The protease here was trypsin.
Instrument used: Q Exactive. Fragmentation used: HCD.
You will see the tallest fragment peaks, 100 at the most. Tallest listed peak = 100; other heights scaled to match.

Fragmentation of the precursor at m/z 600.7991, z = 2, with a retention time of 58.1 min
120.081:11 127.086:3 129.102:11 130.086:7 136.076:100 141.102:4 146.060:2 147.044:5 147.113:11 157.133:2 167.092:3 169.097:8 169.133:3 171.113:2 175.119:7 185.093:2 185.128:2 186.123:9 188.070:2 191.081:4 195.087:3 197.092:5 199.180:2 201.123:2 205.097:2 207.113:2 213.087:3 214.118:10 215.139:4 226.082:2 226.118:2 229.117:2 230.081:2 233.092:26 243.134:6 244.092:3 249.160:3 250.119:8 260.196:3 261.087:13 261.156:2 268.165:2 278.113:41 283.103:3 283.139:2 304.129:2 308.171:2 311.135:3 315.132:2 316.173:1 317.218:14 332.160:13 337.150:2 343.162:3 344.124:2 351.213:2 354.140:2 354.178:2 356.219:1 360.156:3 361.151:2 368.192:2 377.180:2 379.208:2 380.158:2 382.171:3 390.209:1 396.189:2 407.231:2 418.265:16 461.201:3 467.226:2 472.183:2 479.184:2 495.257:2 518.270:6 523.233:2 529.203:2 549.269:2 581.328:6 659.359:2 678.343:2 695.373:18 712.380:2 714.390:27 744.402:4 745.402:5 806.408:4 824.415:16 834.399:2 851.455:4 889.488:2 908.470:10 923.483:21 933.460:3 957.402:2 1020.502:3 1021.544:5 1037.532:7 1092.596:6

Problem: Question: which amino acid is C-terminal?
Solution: That is lysine (K).

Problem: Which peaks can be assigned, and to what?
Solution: y1 +K = 147.11 | y2 +L = 260.20 | y3 +G = 317.22 | y4 +T = 418.27 | y5 +Y = 581.33 | y6 +N = 695.37 | y7 +E = 824.42 | y8 +V = 923.48 | y9 +N = 1037.53 | b2 +YN = 278.11 | b3 +V = 377.18 | y1-H2O = 129.10 | y1-NH3 = 130.09 | y6-NH3 = 678.34 | y7-H2O = 806.41 | y9-NH3 = 1020.50 | b2-NH3 = 261.09 | b3-NH3 = 360.16 | a2 = 250.12 | int. GL = 171.11 | int. NV-CO = 186.12 | int. VE-CO = 201.12 | int. NV = 214.12 | int. EN-H2O = 226.08 | int. VE = 229.12 | int. EN = 244.09 | int. NVE = 343.16 | Y immonium = 136.08

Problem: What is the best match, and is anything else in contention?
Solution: YNVENYTGLK (prob. 99%)

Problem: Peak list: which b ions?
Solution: b2 and b3.